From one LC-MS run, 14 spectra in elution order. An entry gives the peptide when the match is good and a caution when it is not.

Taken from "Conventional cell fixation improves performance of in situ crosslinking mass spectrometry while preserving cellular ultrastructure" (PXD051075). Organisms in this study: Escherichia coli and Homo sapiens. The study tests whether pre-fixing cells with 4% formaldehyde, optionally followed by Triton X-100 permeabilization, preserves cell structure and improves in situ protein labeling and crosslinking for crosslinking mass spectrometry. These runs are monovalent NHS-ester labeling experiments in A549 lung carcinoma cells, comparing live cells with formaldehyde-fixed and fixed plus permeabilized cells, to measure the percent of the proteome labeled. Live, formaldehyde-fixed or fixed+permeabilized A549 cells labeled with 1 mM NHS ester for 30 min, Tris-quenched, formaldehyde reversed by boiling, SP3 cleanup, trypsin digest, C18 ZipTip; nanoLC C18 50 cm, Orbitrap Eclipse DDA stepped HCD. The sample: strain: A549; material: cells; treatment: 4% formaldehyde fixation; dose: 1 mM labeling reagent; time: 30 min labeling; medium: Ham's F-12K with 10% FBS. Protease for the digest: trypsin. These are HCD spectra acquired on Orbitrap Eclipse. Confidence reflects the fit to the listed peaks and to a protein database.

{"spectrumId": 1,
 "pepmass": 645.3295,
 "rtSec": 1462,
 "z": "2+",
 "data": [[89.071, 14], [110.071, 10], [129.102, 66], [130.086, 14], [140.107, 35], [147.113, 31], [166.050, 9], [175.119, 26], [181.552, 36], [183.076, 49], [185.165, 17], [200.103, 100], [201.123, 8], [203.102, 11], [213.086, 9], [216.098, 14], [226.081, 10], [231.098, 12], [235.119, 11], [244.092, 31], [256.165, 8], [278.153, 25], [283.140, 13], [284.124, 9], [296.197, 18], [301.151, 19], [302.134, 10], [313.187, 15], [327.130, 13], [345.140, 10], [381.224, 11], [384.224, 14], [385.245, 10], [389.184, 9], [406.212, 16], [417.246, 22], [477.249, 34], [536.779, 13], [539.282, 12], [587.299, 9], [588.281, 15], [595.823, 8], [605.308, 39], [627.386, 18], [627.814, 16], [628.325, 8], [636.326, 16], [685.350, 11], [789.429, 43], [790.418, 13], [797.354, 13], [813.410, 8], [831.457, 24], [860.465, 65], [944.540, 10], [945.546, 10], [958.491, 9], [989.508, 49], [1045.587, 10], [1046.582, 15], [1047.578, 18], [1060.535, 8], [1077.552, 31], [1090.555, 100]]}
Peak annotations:
147.113	y1
278.153	y2
406.212	y3
477.249	y4
605.308	y5
789.429	y6
860.465	y7
989.508	y8
1090.555	y9
200.103	b2
301.151	b3
685.350	b6
813.410	b7
129.102	y1-H2O
130.086	y1-NH3
389.184	y3-NH3
588.281	y5-NH3
536.779	y9-H2O^2+
183.076	b2-NH3
283.140	b3-H2O
284.124	b3-NH3
636.326	precursor-H2O^2+
203.102	TE-CO internal
213.086	TE-H2O internal
231.098	TE internal
256.165	AK[Propionyl] internal
302.134	TEA internal
313.187	K[Propionyl]Q internal
384.224	AK[Propionyl]Q internal
Peptide call: AQTEAK[Propionyl]QAQMK
Match probability: 90%
Calculated monoisotopic mass: 1288.6445 Da
Explained intensity: 61%
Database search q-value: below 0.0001
Precursor neutral mass: 1288.644 Da

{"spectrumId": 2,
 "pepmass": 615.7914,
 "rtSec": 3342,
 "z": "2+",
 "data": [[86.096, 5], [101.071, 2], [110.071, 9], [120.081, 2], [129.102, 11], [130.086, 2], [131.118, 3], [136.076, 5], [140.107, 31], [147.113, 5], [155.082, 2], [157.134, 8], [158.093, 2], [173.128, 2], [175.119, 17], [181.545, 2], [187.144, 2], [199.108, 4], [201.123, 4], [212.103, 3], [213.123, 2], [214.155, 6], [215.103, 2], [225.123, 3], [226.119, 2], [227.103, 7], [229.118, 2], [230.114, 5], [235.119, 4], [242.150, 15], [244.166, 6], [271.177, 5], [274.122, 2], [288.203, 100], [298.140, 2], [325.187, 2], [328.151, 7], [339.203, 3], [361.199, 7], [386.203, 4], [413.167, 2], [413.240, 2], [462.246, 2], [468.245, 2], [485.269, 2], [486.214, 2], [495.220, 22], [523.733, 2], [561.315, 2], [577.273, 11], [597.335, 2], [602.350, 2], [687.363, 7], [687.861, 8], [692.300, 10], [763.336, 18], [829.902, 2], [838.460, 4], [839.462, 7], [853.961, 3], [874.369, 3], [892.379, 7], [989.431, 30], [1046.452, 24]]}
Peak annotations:
175.119	y1
361.199	y2
577.273	y4
692.300	y5
763.336	y6
892.379	y7
989.431	y8
495.220	y8^2+
1046.452	y9
523.733	y9^2+
242.150	b2
339.203	b3
468.245	b4
158.093	y1-NH3
874.369	y7-H2O
486.214	y8-H2O^2+
225.123	b2-NH3
157.134	a1
214.155	a2
298.140	PEA internal
413.167	PEAD internal
Peptide call: K[Propionyl]GPEADSEWR
Match probability: 85%
Calculated monoisotopic mass: 1229.5677 Da
Explained intensity: 41%
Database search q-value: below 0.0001
Precursor neutral mass: 1229.568 Da

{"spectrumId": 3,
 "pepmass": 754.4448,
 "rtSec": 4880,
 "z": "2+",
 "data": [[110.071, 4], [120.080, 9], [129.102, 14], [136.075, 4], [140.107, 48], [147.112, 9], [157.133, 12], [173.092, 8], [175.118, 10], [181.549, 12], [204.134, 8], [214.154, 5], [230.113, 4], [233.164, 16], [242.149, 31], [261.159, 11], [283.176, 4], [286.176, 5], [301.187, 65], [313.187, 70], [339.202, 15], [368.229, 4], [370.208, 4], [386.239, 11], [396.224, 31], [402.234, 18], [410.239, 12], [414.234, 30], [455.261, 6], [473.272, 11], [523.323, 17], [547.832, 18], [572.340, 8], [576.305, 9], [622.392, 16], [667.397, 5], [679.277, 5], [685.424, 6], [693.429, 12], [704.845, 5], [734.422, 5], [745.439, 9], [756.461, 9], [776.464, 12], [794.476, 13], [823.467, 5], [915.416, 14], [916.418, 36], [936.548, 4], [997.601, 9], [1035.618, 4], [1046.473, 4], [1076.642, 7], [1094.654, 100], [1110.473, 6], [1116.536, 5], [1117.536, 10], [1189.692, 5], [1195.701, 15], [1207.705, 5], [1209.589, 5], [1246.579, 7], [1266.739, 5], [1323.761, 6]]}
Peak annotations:
147.112	y1
204.134	y2
301.187	y3
402.234	y4
473.272	y5
572.340	y6
685.424	y7
756.461	y8
997.601	y10
1094.654	y11
547.832	y11^2+
1195.701	y12
1266.739	y13
1323.761	y14
242.149	b2
313.187	b3
414.234	b4
823.467	b8
936.548	b9
1035.618	b10
1207.705	b12
129.102	y1-H2O
283.176	y3-H2O
455.261	y5-H2O
1076.642	y11-H2O
396.224	b4-H2O
734.422	b7-H2O
1189.692	b12-H2O
157.133	a1
214.154	a2
386.239	a4
745.439	precursor-H2O^2+
173.092	AT internal
230.113	GAT internal
339.202	PGK[Propionyl] internal
410.239	PGK[Propionyl]A internal
523.323	PGK[Propionyl]AL internal
622.392	PGK[Propionyl]ALV internal
Peptide call: K[Propionyl]GATPGK[Propionyl]ALVATPGK
Match probability: 65%
Alternatives: [Propionyl]-KGATPGK[Propionyl]ALVATPGK (confidence 25%)
The site of the modification is ambiguous.
Precursor neutral mass: 1506.875 Da

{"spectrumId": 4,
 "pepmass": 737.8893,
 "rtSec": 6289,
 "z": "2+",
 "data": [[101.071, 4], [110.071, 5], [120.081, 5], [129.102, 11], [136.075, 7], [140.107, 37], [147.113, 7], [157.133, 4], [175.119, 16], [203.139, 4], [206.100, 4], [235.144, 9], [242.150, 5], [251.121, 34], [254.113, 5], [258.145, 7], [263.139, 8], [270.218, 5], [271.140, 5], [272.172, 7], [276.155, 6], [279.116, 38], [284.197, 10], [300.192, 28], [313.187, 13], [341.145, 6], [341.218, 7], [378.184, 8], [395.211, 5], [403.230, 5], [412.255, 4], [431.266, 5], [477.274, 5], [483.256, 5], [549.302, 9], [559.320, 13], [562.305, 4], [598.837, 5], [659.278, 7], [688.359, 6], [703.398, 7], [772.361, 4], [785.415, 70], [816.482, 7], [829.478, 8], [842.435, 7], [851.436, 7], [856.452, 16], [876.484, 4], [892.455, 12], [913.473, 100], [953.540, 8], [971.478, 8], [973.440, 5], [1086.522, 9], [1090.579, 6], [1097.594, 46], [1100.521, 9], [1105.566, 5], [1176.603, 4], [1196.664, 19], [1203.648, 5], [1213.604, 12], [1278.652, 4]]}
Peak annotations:
175.119	y1
403.230	y3
559.320	y5
688.359	y6
785.415	y7
856.452	y8
913.473	y9
1097.594	y10
549.302	y10^2+
1196.664	y11
598.837	y11^2+
279.116	b2
378.184	b3
562.305	b4
251.121	a2
242.150	K[Propionyl]G internal
284.197	VK[Propionyl] internal
313.187	K[Propionyl]GA internal
341.218	VK[Propionyl]G internal
412.255	VK[Propionyl]GA internal
431.266	FVK[Propionyl] internal
120.081	imm(F)
Peptide call: MFVK[Propionyl]GAPEGVIDR
Match probability: 90%
Calculated monoisotopic mass: 1473.7650 Da
Explained intensity: 58%
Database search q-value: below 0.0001
Precursor neutral mass: 1473.764 Da

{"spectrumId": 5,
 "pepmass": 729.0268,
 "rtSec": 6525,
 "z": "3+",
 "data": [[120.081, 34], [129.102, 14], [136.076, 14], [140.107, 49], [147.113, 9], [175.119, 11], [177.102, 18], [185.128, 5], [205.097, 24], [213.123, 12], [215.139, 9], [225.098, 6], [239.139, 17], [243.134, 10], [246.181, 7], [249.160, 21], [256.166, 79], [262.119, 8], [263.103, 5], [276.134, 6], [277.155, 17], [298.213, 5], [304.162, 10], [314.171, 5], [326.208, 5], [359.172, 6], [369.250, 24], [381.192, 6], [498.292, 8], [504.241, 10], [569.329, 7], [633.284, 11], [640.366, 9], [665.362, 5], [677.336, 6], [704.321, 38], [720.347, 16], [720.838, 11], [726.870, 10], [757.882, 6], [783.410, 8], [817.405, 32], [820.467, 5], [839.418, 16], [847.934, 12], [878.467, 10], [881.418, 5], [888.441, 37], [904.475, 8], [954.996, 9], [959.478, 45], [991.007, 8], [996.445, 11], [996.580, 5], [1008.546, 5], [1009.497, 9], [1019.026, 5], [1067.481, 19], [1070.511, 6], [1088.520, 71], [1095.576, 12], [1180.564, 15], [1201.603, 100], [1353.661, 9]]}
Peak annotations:
147.113	y1
246.181	y2
757.882	y14^2+
839.418	y15^2+
205.097	b2
262.119	b3
129.102	y1-H2O
177.102	a2
120.081	imm(F)
136.076	imm(Y)
Peptide call: GFGFVYFQN[Deamidated]HDAADKAAVVK
Match probability: 50%
Alternatives: GFGFVYFQ[Deamidated]NHDAADKAAVVK (confidence 5%)
The site of the modification is ambiguous.
Precursor neutral mass: 2184.059 Da

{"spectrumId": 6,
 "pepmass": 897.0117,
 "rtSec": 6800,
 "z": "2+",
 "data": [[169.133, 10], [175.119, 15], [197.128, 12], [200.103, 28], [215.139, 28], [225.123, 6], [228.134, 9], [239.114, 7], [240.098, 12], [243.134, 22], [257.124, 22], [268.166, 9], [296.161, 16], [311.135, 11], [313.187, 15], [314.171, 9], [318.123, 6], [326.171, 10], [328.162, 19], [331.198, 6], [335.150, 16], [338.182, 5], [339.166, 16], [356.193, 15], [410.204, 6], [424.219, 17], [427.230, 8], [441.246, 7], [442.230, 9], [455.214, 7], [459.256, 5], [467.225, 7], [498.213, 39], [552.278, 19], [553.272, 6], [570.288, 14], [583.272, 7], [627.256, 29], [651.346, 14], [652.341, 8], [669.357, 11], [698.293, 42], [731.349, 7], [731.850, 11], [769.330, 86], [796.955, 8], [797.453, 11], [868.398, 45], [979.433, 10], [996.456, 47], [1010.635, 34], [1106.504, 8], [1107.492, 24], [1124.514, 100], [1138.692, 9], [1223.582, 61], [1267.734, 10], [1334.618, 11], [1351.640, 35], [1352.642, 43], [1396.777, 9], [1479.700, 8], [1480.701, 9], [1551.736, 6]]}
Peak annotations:
175.119	y1
1010.635	y8
1138.692	y9
1267.734	y10
1396.777	y11
796.955	y13^2+
797.453	y13^2+ 13C
Peptide call: SLPVEEQPK[Propionyl]QIIVTR
Match probability: 35%
Precursor neutral mass: 1792.009 Da

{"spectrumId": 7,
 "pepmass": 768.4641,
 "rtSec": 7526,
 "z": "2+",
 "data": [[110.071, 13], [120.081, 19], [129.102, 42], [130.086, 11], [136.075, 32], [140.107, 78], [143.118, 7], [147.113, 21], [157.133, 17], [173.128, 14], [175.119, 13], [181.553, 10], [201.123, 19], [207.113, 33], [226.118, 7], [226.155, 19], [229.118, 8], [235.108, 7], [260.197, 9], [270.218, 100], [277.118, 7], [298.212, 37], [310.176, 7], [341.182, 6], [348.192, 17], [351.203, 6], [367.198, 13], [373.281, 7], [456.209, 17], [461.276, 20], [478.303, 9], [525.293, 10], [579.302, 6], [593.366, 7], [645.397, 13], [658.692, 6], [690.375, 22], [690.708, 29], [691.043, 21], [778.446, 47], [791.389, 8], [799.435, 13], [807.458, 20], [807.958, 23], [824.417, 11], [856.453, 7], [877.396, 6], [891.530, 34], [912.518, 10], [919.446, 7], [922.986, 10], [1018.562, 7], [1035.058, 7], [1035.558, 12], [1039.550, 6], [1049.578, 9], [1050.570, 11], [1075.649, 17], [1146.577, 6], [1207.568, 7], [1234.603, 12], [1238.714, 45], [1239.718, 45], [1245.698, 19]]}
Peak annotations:
147.113	y1
260.197	y2
373.281	y3
593.366	y5
778.446	y7
891.530	y8
1075.649	y9
1238.714	y10
298.212	b2
461.276	b3
645.397	b4
129.102	y1-H2O
130.086	y1-NH3
157.133	a1
270.218	a2
136.075	imm(Y)
1239.718	y10 13C
Peptide call: K[Propionyl]IYK[Propionyl]IGQGYLIK
Match probability: 90%
Calculated monoisotopic mass: 1534.9123 Da
Explained intensity: 44%
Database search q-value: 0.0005
Precursor neutral mass: 1534.914 Da

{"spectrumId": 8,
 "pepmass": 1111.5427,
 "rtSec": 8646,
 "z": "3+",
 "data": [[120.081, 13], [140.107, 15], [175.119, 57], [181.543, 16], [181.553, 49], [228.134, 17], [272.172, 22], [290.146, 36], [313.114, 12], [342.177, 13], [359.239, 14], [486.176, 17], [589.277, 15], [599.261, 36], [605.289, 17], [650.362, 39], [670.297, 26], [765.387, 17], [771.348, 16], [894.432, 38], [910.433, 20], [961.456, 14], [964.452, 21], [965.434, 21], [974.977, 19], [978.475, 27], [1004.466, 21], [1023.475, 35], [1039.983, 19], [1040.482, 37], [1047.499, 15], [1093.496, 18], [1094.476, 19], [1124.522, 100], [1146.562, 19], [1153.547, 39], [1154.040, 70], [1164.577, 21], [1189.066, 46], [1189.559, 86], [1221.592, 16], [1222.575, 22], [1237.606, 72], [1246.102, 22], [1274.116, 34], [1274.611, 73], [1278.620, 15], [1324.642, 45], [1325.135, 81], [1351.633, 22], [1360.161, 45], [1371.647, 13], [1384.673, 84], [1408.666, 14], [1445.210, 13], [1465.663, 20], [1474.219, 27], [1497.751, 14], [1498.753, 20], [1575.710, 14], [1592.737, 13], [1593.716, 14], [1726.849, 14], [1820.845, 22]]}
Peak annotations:
175.119	y1
359.239	y3
650.362	y5
765.387	y6
894.432	y7
1023.475	y8
1124.522	y9
1237.606	y10
1384.673	y11
1497.751	y12
978.475	b8
1164.577	b10
1278.620	b11
974.977	b17^2+
961.456	b8-NH3
1047.499	b9-H2O
1146.562	b10-H2O
342.177	VQN internal
120.081	imm(F)
1498.753	y12 13C
Peptide call: SVQNHNNK[Propionyl]SVNESLNNLFITEEDYQALR
Match probability: 40%
Precursor neutral mass: 3331.606 Da

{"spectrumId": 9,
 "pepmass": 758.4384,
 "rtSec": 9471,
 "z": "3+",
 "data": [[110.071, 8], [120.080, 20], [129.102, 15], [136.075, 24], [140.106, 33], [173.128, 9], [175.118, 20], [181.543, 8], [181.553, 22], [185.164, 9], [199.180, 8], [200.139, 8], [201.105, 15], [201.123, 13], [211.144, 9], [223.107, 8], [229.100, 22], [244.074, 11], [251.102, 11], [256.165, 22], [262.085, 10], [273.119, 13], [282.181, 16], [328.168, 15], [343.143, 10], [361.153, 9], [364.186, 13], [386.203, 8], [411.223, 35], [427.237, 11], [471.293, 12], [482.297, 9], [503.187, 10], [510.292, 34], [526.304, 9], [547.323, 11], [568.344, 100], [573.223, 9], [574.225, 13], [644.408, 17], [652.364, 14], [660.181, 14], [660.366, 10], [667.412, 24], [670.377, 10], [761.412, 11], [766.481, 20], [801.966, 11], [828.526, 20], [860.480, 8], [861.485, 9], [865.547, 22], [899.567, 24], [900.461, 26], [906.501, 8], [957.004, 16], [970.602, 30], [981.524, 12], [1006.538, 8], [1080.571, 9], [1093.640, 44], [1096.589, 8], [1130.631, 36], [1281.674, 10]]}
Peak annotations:
471.293	y5
568.344	y6
667.412	y7
766.481	y8
865.547	y9
1093.640	y11
547.323	y11^2+
801.966	y15^2+
256.165	b3
670.377	b7
129.102	y1-H2O
200.139	y2-H2O
201.123	y2-NH3
652.364	b7-H2O
328.168	VPM internal
411.223	PK[Propionyl]E internal
427.237	VPMV internal
510.292	PK[Propionyl]EV internal
526.304	PMVVV internal
Peptide call: AAILETAPK[Propionyl]EVPMVVVPPVGAK via the M+1 peak
Match probability: 40%
Precursor neutral mass: 2272.293 Da (M+1 peak)

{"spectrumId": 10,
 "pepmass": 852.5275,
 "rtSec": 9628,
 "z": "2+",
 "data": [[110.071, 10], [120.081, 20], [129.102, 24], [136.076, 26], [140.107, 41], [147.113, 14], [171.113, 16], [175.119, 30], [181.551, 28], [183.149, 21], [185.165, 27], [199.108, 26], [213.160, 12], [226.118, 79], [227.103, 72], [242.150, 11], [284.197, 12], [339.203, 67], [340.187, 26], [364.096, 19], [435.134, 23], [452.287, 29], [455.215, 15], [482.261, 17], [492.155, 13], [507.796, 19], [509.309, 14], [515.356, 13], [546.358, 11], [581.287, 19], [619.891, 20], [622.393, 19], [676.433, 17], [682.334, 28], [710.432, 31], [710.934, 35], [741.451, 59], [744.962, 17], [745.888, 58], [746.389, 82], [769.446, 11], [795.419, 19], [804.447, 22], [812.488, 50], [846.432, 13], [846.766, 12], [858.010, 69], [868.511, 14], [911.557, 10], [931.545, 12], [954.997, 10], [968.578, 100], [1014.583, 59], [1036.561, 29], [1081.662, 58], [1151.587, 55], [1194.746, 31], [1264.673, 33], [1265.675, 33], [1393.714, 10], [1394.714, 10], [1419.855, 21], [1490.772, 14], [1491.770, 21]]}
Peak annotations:
147.113	y1
515.356	y4
741.451	y6
812.488	y7
911.557	y8
968.578	y9
1081.662	y10
1194.746	y11
1419.855	y13
710.432	y13^2+
171.113	b2
284.197	b3
509.309	b5
622.393	b6
129.102	y1-H2O
339.203	LPQ internal
452.287	LLPQ internal
482.261	APEK[Propionyl] internal
710.934	y13^2+ 13C
Peptide call: GLLPQLLGVAPEK[Propionyl]AIK via the M+1 peak
Match probability: 80%
Alternatives: GLIPQLIGVAPEK[Propionyl]AIK via the M+1 peak (confidence 10%)
I/L variants: identical fragment masses.
Precursor neutral mass: 1703.040 Da (M+1 peak)

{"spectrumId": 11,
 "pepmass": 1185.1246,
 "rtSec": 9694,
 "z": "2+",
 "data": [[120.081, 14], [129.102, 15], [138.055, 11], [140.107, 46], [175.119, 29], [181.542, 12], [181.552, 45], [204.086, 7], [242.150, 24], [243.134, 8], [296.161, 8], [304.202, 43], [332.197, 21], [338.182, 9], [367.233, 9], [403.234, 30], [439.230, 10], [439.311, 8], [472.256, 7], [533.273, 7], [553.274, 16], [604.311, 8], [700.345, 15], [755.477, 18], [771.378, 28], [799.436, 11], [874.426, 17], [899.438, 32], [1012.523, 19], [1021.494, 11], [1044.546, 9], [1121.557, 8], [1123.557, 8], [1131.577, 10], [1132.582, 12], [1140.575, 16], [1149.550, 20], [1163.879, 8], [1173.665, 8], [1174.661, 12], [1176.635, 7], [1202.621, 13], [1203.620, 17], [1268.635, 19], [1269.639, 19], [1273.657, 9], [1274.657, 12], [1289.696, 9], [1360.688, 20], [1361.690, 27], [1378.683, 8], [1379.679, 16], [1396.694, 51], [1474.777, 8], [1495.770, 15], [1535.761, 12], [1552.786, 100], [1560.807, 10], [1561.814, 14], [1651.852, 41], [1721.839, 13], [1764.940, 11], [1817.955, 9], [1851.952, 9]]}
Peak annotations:
175.119	y1
338.182	y2
439.230	y3
553.274	y4
700.345	y5
771.378	y6
899.438	y7
1012.523	y8
1140.575	y9
1268.635	y10
1396.694	y11
1495.770	y12
1552.786	y13
1651.852	y14
1764.940	y15
1851.952	y16
332.197	b2
403.234	b3
604.311	b5
799.436	b14^2+
1123.557	y9-NH3
1378.683	y11-H2O
1379.679	y11-NH3
1535.761	y13-NH3
304.202	a2
242.150	QL internal
120.081	imm(F)
1269.639	y10 13C
Peptide call: K[Propionyl]FANSLVGVQQQLQAFNTYR via the M+1 peak
Match probability: 70%
Precursor neutral mass: 2368.235 Da (M+1 peak)

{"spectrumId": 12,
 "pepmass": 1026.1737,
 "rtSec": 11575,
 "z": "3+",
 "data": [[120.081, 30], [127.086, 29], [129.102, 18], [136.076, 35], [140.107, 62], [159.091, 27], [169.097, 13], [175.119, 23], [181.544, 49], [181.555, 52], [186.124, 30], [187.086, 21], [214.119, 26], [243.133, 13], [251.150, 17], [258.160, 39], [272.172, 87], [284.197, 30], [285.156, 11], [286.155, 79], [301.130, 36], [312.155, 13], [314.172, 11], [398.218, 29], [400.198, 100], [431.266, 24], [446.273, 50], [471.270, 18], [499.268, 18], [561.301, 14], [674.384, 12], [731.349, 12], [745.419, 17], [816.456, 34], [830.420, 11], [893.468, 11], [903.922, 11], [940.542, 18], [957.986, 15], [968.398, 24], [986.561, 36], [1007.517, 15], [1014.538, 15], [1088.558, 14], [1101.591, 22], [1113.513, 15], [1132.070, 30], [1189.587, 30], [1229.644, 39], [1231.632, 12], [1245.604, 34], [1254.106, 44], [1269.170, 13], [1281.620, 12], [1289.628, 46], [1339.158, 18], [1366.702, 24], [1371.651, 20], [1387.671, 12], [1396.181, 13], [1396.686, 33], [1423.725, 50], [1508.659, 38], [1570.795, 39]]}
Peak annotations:
175.119	y1
446.273	y4
561.301	y5
674.384	y6
745.419	y7
816.456	y8
986.561	y10
1101.591	y11
1229.644	y12
1366.702	y13
1423.725	y14
1570.795	y15
1088.558	y20^2+
1132.070	y21^2+
1189.587	y22^2+
1254.106	y23^2+
1289.628	y24^2+
1339.158	y25^2+
1396.181	y26^2+
286.155	b2
400.198	b3
499.268	b4
1245.604	y23-NH3^2+
1387.671	y26-NH3^2+
258.160	a2
471.270	a4
186.124	NV-CO internal
214.119	NV internal
285.156	NVA internal
301.130	WN internal
120.081	imm(F)
136.076	imm(Y)
159.091	imm(W)
1396.686	y26^2+ 13C
Peptide call: VWNVAEN[Deamidated]SYVETLFGHQDAVAALDALSR
Match probability: 90%
Calculated monoisotopic mass: 3075.4938 Da
Explained intensity: 60%
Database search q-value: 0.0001
Precursor neutral mass: 3075.499 Da

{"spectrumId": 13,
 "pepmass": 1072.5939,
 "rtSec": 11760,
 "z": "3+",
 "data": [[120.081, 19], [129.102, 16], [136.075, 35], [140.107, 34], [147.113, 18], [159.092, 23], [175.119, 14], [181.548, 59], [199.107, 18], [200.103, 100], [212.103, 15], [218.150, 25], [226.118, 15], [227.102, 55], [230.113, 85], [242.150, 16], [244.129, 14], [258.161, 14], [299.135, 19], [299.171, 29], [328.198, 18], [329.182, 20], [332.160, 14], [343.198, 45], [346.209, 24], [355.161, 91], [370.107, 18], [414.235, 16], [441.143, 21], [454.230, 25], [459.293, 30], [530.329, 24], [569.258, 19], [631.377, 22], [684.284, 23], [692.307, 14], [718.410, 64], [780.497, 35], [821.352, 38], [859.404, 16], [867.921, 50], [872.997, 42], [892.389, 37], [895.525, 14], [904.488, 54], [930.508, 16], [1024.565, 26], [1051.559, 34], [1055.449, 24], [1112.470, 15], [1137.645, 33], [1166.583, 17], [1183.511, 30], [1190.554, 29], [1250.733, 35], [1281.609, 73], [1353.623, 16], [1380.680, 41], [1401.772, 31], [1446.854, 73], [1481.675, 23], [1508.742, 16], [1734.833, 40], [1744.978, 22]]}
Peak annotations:
1401.772	y27^2+
230.113	b2
343.198	b3
414.235	b4
212.103	b2-H2O
136.075	imm(Y)
Peptide call: TQIAPGSQTVLGIGPGPADLIDKVTGHLK[Propionyl]LY
Match probability: 30%
Alternatives: TQIAPGSQTVLGIGPGPADLIDK[Propionyl]VTGHLKLY (confidence 10%)
The site of the modification is ambiguous.
Precursor neutral mass: 3214.760 Da

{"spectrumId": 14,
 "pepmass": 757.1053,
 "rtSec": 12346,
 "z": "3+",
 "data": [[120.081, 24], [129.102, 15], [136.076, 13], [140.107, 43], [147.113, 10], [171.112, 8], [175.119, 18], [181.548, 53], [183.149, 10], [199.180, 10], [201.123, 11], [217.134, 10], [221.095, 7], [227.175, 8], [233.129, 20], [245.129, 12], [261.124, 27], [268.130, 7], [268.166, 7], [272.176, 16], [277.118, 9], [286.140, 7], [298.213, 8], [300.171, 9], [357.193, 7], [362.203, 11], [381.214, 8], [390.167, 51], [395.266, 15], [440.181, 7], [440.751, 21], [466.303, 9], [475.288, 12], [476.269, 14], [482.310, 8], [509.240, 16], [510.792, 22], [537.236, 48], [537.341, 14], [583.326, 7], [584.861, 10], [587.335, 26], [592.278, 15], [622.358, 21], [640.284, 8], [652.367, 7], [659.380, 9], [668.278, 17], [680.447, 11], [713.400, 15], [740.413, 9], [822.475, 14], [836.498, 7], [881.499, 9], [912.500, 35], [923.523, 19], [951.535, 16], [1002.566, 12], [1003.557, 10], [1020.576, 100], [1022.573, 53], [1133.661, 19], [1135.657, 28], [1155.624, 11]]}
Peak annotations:
147.113	y1
362.203	y3
475.288	y4
622.358	y5
822.475	y7
923.523	y8
1020.576	y9
510.792	y9^2+
1133.661	y10
300.171	b2
357.193	b3
440.751	b7^2+
951.535	b8
476.269	b8^2+
1022.573	b9
1135.657	b10
129.102	y1-H2O
1002.566	y9-H2O
1003.557	y9-NH3
272.176	a2
171.112	LG internal
199.180	IL-CO internal
201.123	SI internal
227.175	IL internal
268.130	PTS-H2O internal
286.140	PTS internal
298.213	IK[Propionyl] internal
395.266	PIK[Propionyl] internal
466.303	PIK[Propionyl]A internal
537.341	PIK[Propionyl]AA internal
659.380	PTSIFL internal
120.081	imm(F)
Peptide call: WLGEPIK[Propionyl]AAILPTSIFLTNK via the M+1 peak
Match probability: 90%
Calculated monoisotopic mass: 2267.2929 Da
Explained intensity: 50%
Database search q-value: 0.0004
Precursor neutral mass: 2268.294 Da (M+1 peak)